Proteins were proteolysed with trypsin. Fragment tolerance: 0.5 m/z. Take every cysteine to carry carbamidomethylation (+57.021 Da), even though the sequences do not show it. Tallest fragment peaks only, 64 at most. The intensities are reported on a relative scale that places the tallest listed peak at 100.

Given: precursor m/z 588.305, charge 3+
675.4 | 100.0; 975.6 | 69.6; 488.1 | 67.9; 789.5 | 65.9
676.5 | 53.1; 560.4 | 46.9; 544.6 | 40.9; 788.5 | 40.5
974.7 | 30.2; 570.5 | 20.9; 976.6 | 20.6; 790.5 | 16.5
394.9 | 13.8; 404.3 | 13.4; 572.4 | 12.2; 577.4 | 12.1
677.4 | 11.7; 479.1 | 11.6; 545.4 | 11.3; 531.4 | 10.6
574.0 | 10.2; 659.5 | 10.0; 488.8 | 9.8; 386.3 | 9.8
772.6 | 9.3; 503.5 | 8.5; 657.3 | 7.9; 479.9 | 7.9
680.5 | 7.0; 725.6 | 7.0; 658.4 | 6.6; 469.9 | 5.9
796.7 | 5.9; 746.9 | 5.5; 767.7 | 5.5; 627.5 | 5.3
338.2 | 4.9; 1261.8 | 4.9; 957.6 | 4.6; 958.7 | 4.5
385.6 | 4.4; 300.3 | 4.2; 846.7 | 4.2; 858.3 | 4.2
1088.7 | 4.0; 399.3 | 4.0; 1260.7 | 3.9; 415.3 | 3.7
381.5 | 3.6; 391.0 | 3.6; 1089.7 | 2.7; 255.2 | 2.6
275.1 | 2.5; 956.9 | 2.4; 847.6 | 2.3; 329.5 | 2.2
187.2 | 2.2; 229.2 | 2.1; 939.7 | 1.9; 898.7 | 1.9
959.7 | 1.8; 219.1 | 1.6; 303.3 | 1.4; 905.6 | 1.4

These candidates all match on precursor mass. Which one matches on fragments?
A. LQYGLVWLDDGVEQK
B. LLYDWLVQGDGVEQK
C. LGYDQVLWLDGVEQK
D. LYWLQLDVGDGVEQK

C, peptide LGYDQVLWLDGVEQK. Compare the matched b and y ions: 11 for A, 10 for B, 17 for C and 8 for D.

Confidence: confident, 99%
Assignments:
y_3: 404.3
y_4: 503.5
y_5: 560.4
y_6: 675.4
y_7: 788.5
y_7²⁺: 394.9
y_8: 974.7
y_8²⁺: 488.1
y_9²⁺: 544.6
b_5: 577.4
b_7: 789.5
b_8: 975.6
b_9: 1088.7
b_11: 1260.7
b_12²⁺: 680.5
b_6-NH3: 659.5
b_7 isotope: 790.5
b_8 isotope: 976.6
b_9 isotope: 1089.7